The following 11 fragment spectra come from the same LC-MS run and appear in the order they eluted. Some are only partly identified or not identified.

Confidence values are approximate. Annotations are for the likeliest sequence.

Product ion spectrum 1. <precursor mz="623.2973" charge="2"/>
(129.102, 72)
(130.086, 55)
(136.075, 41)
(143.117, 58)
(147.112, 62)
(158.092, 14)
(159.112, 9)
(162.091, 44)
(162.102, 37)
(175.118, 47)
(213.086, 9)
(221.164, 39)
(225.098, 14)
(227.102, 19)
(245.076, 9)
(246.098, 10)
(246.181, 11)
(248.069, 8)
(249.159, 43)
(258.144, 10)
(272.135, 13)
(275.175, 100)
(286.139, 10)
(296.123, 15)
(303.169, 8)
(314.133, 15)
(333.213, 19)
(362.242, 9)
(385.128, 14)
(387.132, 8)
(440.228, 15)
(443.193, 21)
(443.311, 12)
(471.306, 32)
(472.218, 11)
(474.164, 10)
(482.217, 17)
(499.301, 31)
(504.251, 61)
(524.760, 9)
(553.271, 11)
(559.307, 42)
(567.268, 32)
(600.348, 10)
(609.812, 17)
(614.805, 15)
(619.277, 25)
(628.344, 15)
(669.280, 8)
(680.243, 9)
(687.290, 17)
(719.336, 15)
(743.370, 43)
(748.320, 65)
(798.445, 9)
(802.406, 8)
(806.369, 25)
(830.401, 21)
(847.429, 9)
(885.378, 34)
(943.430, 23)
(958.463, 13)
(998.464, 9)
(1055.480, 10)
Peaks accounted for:
y1	147.112
y2	246.181
y3	333.213
y5	559.307
y6	719.336
y7	806.369
y8	943.430
y8^2	472.218
b2	303.169
b3	440.228
b5	687.290
y1-H2O	129.102
y1-NH3	130.086
b5-H2O	669.280
a1	162.091
a2	275.175
internal PES-H2O	296.123
internal PES	314.133
internal HSC(cam)	385.128
internal C(cam)PE	387.132
internal SC(cam)PE	474.164
imm. Y	136.075
Candidate: (+26)-YLHSC(cam)PESVK (80%)

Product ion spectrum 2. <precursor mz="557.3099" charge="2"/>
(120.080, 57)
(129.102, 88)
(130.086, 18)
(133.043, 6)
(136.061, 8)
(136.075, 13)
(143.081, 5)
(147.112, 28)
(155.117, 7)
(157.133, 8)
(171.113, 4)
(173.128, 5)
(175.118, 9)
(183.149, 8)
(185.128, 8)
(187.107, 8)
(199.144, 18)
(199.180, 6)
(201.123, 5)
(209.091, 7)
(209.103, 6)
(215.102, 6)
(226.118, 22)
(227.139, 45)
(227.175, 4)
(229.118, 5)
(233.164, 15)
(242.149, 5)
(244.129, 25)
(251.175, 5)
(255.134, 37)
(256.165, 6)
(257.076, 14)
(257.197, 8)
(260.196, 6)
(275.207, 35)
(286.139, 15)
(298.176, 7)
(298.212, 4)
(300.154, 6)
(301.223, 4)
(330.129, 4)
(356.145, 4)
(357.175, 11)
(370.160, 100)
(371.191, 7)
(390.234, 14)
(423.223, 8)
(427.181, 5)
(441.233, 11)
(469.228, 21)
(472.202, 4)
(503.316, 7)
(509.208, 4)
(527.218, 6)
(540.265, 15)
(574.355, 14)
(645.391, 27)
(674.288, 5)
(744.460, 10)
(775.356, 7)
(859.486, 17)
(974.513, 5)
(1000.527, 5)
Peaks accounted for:
y1	147.112
y2	275.207
y3	390.234
y4	503.316
y5	574.355
y6	645.391
y7	744.460
y8	859.486
y9	974.513
b2	255.134
b3	370.160
b4	469.228
b5	540.265
y1-H2O	129.102
y1-NH3	130.086
y2-H2O	257.197
a2	227.139
a4	441.233
internal AA	143.081
internal AL-CO	157.133
internal VA	171.113
internal AL	185.128
internal DV-CO	187.107
internal LD-CO	201.123
internal DV	215.102
internal LD	229.118
internal VAA	242.149
internal DK	244.129
internal AAL	256.165
internal DVA	286.139
internal ALD	300.154
internal DDV	330.129
internal DVAA	357.175
internal AALD	371.191
Candidate: (+26)-IDDVAALDKK (90%)

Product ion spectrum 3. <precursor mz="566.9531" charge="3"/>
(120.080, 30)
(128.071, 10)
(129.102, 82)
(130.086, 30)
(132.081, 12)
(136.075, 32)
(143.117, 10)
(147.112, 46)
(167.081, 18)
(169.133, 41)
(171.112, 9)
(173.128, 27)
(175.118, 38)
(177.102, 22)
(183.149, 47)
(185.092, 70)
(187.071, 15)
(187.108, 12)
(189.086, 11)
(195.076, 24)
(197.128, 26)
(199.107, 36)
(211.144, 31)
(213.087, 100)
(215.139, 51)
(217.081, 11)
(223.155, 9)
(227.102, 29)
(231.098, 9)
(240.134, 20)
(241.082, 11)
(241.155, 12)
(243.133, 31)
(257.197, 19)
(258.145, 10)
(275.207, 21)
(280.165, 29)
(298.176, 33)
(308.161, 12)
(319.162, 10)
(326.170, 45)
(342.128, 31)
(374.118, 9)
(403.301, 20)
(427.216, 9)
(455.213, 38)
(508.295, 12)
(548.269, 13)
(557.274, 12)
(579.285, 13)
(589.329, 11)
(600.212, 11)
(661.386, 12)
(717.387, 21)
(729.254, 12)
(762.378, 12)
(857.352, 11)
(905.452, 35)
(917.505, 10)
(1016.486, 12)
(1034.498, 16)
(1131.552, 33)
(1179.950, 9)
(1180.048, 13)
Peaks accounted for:
y1	147.112
y2	275.207
y3	403.301
y5	661.386
y7	905.452
y8	1034.498
y9	1131.552
b2	213.087
b3	326.170
b4	455.213
y1-H2O	129.102
y1-NH3	130.086
y2-H2O	257.197
y8-H2O	1016.486
y9-H2O^2	557.274
b2-H2O	195.076
b3-H2O	308.161
a1	128.071
a2	185.092
a3	298.176
a4	427.216
internal PED	342.128
internal EDE	374.118
internal PEDEE	600.212
internal PEDEEE	729.254
Candidate: (+26)-EGLELPEDEEEKKK (90%)

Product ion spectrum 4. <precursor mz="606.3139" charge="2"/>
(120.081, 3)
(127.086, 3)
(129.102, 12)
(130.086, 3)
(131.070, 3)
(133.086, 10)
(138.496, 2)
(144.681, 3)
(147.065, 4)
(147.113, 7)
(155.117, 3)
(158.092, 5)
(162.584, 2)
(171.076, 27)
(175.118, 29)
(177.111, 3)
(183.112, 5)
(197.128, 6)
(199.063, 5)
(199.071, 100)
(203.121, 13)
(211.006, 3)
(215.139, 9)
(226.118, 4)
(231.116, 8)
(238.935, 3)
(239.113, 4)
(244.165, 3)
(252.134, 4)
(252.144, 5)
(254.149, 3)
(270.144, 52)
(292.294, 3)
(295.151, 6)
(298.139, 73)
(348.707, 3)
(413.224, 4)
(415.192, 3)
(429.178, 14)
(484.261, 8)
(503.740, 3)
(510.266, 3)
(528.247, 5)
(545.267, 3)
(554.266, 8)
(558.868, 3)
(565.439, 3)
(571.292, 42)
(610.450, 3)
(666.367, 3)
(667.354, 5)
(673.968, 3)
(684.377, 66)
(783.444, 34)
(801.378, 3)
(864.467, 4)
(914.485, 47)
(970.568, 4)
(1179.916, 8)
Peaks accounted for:
y1	175.118
y3	413.224
y4	484.261
y5	571.292
y6	684.377
y7	783.444
y8	914.485
b2	199.071
b3	298.139
b4	429.178
b5	528.247
y1-NH3	158.092
y2-NH3	295.151
y5-NH3	554.266
y6-H2O	666.367
y6-NH3	667.354
a2	171.076
a3	270.144
internal VM-CO	203.121
internal VM	231.116
internal TH	239.113
Candidate: (+26)-DGVMVLSATHR (85%)

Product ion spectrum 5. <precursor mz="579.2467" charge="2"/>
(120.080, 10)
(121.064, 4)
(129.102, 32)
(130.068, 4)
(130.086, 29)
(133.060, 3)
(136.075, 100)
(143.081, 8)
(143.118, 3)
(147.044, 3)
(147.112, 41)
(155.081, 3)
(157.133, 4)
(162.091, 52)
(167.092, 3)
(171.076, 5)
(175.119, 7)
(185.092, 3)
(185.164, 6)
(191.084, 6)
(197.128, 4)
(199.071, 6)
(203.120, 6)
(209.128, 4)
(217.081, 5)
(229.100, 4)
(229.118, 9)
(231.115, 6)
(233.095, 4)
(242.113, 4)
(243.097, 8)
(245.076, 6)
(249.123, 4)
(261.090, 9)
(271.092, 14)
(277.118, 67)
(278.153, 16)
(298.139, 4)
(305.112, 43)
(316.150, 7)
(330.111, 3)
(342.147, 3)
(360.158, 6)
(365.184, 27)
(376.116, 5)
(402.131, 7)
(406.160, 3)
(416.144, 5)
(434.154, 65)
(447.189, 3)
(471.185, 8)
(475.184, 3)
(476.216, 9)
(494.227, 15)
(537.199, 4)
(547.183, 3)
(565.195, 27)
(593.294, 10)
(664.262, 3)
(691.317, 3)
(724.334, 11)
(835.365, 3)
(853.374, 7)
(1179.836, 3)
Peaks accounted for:
y1	147.112
y2	278.153
y3	365.184
y4	494.227
y5	593.294
y6	724.334
y7	853.374
b2	305.112
b3	434.154
b4	565.195
b5	664.262
y1-H2O	129.102
y1-NH3	130.086
y4-H2O	476.216
y7-H2O	835.365
b3-H2O	416.144
b4-H2O	547.183
a1	162.091
a2	277.118
a3	406.160
a4	537.199
internal ES-H2O	199.071
internal MV-CO	203.120
internal ES	217.081
internal VE	229.118
internal MV	231.115
internal EM-CO	233.095
internal DE	245.076
internal EM	261.090
internal VES-H2O	298.139
internal VES	316.150
internal EMV-H2O	342.147
internal EMV	360.158
internal DEM	376.116
internal MVES	447.189
internal DEMV	475.184
imm. Y	136.075
Candidate: (+26)-YDEMVESMK (90%)

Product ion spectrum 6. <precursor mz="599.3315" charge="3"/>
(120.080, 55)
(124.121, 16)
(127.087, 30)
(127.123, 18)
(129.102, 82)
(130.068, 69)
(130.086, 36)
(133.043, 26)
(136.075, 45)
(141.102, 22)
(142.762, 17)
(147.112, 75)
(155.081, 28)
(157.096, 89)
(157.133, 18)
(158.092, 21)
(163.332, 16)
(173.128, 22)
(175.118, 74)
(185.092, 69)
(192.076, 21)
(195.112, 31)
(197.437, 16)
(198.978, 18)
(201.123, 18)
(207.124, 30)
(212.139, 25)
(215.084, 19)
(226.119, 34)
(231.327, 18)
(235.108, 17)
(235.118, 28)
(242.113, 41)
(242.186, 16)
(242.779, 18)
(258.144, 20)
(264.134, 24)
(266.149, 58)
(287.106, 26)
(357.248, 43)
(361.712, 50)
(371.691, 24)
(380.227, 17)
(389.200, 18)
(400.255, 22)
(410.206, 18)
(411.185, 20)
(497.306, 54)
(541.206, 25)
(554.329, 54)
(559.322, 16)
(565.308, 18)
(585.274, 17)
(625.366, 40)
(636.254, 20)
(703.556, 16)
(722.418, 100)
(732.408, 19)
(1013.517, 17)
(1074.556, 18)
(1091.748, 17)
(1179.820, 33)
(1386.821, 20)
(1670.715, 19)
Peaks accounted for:
y1	147.112
y4	400.255
y5	497.306
y6	554.329
y7	625.366
y8	722.418
y8^2	361.712
b2	287.106
b7^2	389.200
b10	1074.556
y1-H2O	129.102
y1-NH3	130.086
a1	130.068
internal PAG	226.119
internal PPA	266.149
Candidate: (+26)-MEKPPAPPSLPAGPPGVK (35%)

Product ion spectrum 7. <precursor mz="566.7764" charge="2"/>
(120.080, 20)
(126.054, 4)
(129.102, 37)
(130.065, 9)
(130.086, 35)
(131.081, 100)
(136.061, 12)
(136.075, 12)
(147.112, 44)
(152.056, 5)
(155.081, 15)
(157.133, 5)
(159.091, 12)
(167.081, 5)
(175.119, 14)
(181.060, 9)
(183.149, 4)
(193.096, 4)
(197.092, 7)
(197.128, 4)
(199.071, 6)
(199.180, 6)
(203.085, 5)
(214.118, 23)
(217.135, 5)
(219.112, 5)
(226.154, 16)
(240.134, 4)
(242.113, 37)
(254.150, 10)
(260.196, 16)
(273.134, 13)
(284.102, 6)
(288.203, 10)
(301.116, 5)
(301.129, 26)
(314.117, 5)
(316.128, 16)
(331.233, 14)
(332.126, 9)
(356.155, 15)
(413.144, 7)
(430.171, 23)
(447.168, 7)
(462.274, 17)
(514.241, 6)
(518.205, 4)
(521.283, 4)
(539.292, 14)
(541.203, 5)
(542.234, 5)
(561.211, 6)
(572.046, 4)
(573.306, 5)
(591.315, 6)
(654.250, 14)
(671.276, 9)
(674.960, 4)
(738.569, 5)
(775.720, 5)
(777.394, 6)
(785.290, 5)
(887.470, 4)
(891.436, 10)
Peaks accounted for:
y1	147.112
y2	260.196
y3	331.233
y4	462.274
y5	591.315
y6	777.394
y7	891.436
b2	242.113
b3	356.155
b4	542.234
b5	671.276
y1-H2O	129.102
y1-NH3	130.086
y5-H2O	573.306
b5-NH3	654.250
b6-NH3	785.290
a2	214.118
a4	514.241
internal EMA-H2O	314.117
internal EMA	332.126
internal NWE	430.171
internal WEM	447.168
internal WEMA	518.205
internal NWEM	561.211
imm. W	159.091
Candidate: (+26)-SQNWEMAIK (90%)

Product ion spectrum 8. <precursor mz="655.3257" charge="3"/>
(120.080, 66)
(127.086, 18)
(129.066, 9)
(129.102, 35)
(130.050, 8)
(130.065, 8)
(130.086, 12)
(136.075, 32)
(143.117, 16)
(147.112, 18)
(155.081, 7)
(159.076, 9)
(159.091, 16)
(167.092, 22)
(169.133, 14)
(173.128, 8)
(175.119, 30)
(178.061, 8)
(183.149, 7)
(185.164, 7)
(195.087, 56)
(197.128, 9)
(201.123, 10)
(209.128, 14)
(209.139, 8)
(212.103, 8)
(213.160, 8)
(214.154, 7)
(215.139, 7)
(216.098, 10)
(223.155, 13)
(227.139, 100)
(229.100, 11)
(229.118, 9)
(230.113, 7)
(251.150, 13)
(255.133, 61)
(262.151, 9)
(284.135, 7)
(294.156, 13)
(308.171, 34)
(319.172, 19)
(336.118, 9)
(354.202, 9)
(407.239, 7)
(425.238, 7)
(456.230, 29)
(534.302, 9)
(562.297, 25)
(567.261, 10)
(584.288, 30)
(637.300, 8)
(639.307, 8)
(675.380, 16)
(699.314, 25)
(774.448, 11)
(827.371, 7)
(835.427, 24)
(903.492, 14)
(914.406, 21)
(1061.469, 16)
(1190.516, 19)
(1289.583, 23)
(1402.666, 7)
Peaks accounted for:
y1	175.119
y2	262.151
y3	319.172
y4	456.230
y5	584.288
y6	699.314
y7	827.371
y8	914.406
y9	1061.469
y10	1190.516
y11	1289.583
y12	1402.666
b2	255.133
b4	425.238
b5	562.297
b6	675.380
b7	774.448
b8	903.492
y5-NH3	567.261
y5-NH3^2	284.135
a2	227.139
a5	534.302
internal GH-CO	167.092
internal IV-CO	185.164
internal GH	195.087
internal VE-CO	201.123
internal IV	213.160
internal SQ	216.098
internal HI-CO	223.155
internal VE	229.118
internal HI	251.150
internal IGH	308.171
internal GHIV	407.239
imm. F	120.080
Candidate: (+26)-DLIGHIVEFSQDQHGSR (85%)

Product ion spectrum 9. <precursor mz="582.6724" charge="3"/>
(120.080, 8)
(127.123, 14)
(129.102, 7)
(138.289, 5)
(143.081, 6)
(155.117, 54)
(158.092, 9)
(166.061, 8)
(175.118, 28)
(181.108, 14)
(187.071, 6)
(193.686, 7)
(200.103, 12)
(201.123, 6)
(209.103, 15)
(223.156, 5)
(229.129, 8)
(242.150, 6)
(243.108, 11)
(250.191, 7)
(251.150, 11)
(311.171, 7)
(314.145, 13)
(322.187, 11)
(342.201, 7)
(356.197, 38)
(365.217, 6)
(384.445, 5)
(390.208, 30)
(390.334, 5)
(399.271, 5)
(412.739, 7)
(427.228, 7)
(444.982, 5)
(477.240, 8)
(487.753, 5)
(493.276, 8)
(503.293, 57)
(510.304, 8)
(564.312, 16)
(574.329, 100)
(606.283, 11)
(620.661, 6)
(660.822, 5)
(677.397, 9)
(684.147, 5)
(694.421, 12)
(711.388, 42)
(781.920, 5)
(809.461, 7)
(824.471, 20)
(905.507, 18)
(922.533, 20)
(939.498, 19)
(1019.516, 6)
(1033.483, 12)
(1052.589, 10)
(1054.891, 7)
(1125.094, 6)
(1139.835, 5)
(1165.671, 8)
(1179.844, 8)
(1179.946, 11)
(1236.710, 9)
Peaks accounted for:
y1	175.118
y4	390.208
y5	503.293
y6	574.329
y7	711.388
y7^2	356.197
y8	824.471
y8^2	412.739
y9	939.498
y10	1052.589
y11	1165.671
y12	1236.710
b1	155.117
b4	510.304
b6	694.421
b8	922.533
y1-NH3	158.092
y2-NH3	229.129
b2-H2O	250.191
b3-NH3	365.217
b4-NH3	493.276
b5-NH3	564.312
b6-NH3	677.397
b8-NH3	905.507
a1	127.123
internal HA-CO	181.108
internal QA	200.103
internal HA	209.103
internal LH-CO	223.156
internal ALG	242.150
internal NQ	243.108
internal LH	251.150
internal NQA	314.145
internal LHA	322.187
internal LLD	342.201
internal LNQA	427.228
Candidate: (+26)-KLNQALLDLHALGSAR (90%)

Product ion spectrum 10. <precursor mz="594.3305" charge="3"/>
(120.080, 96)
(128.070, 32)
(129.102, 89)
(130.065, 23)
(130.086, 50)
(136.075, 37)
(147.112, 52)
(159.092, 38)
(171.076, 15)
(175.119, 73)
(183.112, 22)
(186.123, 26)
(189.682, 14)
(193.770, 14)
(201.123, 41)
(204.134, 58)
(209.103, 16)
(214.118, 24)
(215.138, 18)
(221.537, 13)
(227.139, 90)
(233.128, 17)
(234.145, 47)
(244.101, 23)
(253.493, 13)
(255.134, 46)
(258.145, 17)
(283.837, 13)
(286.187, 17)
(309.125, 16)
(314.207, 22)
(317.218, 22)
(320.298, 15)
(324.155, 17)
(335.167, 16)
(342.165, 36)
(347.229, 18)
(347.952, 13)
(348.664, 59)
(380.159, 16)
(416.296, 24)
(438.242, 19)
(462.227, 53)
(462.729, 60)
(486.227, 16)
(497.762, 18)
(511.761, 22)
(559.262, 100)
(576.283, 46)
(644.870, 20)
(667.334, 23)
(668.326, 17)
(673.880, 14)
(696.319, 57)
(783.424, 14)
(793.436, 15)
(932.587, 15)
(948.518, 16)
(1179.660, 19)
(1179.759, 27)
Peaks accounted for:
y1	147.112
y2	204.134
y3	317.218
b4	559.262
b5	696.319
b5^2	348.664
b7^2	462.227
b8^2	511.761
b9^2	576.283
y1-H2O	129.102
y1-NH3	130.086
y2-H2O	186.123
b11-H2O^2	667.334
a5	668.326
internal LSL	314.207
imm. F	120.080
b7^2+i	462.729
Candidate: (+26)-RDFNHINVELSLLGK (85%)

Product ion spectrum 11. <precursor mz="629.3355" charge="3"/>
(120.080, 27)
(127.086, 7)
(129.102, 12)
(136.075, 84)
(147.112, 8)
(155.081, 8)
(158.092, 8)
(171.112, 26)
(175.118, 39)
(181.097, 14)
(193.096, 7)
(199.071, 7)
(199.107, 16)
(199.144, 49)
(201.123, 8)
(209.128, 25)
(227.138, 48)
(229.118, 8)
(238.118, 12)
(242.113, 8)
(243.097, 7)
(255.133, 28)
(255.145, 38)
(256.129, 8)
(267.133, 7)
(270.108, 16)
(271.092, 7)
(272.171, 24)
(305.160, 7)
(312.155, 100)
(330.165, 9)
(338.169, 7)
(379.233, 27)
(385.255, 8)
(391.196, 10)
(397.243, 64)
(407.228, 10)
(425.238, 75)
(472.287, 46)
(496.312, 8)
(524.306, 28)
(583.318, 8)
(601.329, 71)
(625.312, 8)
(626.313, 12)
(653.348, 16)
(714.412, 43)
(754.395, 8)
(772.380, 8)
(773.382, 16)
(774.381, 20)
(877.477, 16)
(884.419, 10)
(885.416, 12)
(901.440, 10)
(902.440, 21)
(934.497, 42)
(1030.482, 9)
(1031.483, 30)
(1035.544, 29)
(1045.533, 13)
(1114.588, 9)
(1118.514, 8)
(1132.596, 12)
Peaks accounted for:
y1	175.118
y2	272.171
y3	385.255
y4	472.287
y5	601.329
y6	714.412
y7	877.477
y8	934.497
y9	1035.544
y10	1132.596
b2	255.133
b3	312.155
b4	425.238
b5	524.306
b6	653.348
b7	754.395
y1-NH3	158.092
y2-NH3	255.145
y5-H2O	583.318
y10-H2O	1114.588
b4-H2O	407.228
a2	227.138
a4	397.243
a5	496.312
internal GL	171.112
internal TP-H2O	181.097
internal TP	199.107
internal SL	201.123
internal VE	229.118
internal PTG-H2O	238.118
internal PTG	256.129
internal VET	330.165
imm. Y	136.075
Candidate: (+26)-LDGLVETPTGYIESLPR (90%)

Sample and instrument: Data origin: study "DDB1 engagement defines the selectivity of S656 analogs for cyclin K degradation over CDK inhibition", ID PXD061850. The sample under study is from Homo sapiens. Conditions of this sample: strain: OCI-AML5; material: cells. Protein cleavage by trypsin. These are HCD spectra acquired on Q Exactive HF.